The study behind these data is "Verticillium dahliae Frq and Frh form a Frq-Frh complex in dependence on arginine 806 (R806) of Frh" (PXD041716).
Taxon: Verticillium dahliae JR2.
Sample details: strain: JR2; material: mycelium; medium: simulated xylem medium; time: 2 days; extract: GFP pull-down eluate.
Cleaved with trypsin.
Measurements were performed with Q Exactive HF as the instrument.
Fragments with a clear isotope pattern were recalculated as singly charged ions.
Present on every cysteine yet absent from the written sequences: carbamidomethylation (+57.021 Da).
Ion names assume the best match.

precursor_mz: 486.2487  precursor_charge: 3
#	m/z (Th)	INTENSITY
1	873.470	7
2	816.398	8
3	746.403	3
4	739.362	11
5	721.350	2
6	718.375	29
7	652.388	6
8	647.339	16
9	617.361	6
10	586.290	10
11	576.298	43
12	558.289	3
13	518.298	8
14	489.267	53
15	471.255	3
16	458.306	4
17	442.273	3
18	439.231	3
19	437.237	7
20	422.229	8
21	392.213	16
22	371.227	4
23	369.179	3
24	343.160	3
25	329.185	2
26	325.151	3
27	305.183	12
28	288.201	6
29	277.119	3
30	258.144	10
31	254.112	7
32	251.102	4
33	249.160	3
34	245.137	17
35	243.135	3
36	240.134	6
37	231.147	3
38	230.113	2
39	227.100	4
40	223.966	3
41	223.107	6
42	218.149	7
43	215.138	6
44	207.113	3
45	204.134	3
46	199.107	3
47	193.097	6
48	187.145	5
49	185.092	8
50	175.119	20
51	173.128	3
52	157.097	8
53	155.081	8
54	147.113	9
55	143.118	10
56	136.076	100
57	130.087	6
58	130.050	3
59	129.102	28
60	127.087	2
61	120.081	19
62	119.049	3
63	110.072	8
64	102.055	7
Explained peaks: y1 147.113; y2 218.149; y3 305.183; y4 392.213; y5 489.267; y5++ 245.137; y6 576.298; y7 739.362; b2 258.144; b3 371.227; b4 518.298; b5 647.339; b6 718.375; y1-H2O 129.102; y1-NH3 130.087; y5-H2O 471.255; y6-H2O 558.289; y7-H2O 721.350; b2-H2O 240.134; internal SP-CO 157.097; internal SP 185.092; internal EL-CO 215.138; internal YS-CO 223.107; internal EL 243.135; internal YS 251.102; internal FE 277.119; internal PSSA 343.160; imm(E) 102.055; imm(F) 120.081; imm(Y) 136.076
Top hit: KELFEAYSPSSAK
Reliability: secure, 99%
PTMs: none
Chemical formula: C66H101N15O22
Precursor mass error: -0.2 ppm
Matched intensity: 72%
Bond coverage: 11 of 12
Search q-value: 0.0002
Precursor neutral mass: 1455.724 Da
Specificity: one end was not made by the enzyme